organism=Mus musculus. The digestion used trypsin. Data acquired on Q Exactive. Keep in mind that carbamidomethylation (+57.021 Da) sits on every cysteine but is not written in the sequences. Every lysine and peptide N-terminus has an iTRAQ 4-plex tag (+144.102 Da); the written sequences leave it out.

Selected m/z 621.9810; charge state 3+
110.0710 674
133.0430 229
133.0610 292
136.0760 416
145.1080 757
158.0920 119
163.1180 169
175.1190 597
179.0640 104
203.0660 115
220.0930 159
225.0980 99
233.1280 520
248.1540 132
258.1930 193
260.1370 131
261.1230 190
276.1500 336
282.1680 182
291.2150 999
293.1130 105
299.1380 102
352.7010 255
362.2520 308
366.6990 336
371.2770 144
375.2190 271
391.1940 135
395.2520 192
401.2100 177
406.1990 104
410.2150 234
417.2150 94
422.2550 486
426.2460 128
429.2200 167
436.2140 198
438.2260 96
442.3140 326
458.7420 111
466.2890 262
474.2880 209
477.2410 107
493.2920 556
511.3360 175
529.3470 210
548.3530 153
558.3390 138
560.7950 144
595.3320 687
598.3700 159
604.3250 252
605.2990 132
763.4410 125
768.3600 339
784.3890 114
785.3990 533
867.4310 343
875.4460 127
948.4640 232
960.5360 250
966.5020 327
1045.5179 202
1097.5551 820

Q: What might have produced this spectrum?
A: HLAEHSPYYEAMK, 0.99

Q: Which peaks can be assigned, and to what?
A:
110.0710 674 immonium H
133.0430 229 ?
133.0610 292 ?
136.0760 416 immonium Y
145.1080 757 intact tag
158.0920 119 ?
163.1180 169 ?
175.1190 597 ?
179.0640 104 ?
203.0660 115 ?
220.0930 159 ?
225.0980 99 internal HS
233.1280 520 internal PY-CO
248.1540 132 ?
258.1930 193 ?
260.1370 131 ?
261.1230 190 internal PY
276.1500 336 ?
282.1680 182 b1
291.2150 999 y1
293.1130 105 internal YE
299.1380 102 ?
352.7010 255 ?
362.2520 308 ?
366.6990 336 b5 2+
371.2770 144 ?
375.2190 271 ?
391.1940 135 ?
395.2520 192 b2
401.2100 177 b6-H2O 2+
406.1990 104 ?
410.2150 234 b6 2+
417.2150 94 ?
422.2550 486 y2
426.2460 128 ?
429.2200 167 ?
436.2140 198 ?
438.2260 96 ?
442.3140 326 ?
458.7420 111 b7 2+
466.2890 262 b3
474.2880 209 ?
477.2410 107 ?
493.2920 556 y3
511.3360 175 ?
529.3470 210 ?
548.3530 153 ?
558.3390 138 ?
560.7950 144 ?
595.3320 687 b4
598.3700 159 ?
604.3250 252 y4-H2O
605.2990 132 ?
763.4410 125 ?
768.3600 339 ?
784.3890 114 ?
785.3990 533 y5
867.4310 343 ?
875.4460 127 ?
948.4640 232 y6
960.5360 250 ?
966.5020 327 ?
1045.5179 202 y7
1097.5551 820 ?

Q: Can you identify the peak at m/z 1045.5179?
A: That's y7 at m/z 1045.5179, in other words the last 7 residues (PYYEAMK), charge 1+.

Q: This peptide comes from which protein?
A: Heat shock protein 75 kDa, mitochondrial (Trap1, Q9CQN1), residues 508 to 520.

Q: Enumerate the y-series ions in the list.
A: y1, y2, y3, y5, y6 and y7.